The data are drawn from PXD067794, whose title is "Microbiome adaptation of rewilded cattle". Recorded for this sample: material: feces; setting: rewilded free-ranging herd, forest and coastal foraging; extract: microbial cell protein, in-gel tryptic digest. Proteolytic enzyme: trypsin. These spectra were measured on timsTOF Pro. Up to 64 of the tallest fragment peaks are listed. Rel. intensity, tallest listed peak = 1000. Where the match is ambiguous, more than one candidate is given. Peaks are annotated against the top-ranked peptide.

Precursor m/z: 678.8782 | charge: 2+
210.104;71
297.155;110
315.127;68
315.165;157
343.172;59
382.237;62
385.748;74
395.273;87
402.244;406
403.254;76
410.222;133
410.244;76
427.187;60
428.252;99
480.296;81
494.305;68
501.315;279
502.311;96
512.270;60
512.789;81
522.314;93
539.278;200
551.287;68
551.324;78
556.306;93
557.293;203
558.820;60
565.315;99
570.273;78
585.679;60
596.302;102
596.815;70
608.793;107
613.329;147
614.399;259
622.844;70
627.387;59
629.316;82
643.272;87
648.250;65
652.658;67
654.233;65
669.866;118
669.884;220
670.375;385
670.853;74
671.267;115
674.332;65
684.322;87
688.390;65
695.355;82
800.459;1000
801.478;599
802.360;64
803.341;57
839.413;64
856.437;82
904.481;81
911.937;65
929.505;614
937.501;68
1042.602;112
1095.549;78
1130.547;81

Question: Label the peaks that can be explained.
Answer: 402.244 = y3 +QVR | 501.315 = y4 +V | 614.399 = y5 +L | 800.459 = y7 +GQ[+0.9840] | 929.505 = y8 +E | 1042.602 = y9 +L | 565.315 = y10++ +S | 315.165 = b3 +LNS | 428.252 = b4 +L | 557.293 = b5 +E | 856.437 = b8 +GQ[+0.9840]L | 512.789 = y9-H2O++ | 556.306 = y10-H2O++ | 613.329 = y11-H2O++ | 297.155 = b3-H2O | 410.244 = b4-H2O | 539.278 = b5-H2O | 596.302 = b6-H2O | 839.413 = b8-NH3 | 937.501 = b9-H2O | 669.866 = precursor-H2O++ | 670.375 = precursor-NH3++

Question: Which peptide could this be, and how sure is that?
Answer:
* LNSLEGQ[+0.9840]LVQVR - 95%

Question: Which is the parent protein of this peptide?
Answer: Keratin, type I cytoskeletal 20 (KRT20, A6QQQ9), residues 332 to 343.

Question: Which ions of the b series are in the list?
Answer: b3, b4, b5 and b8.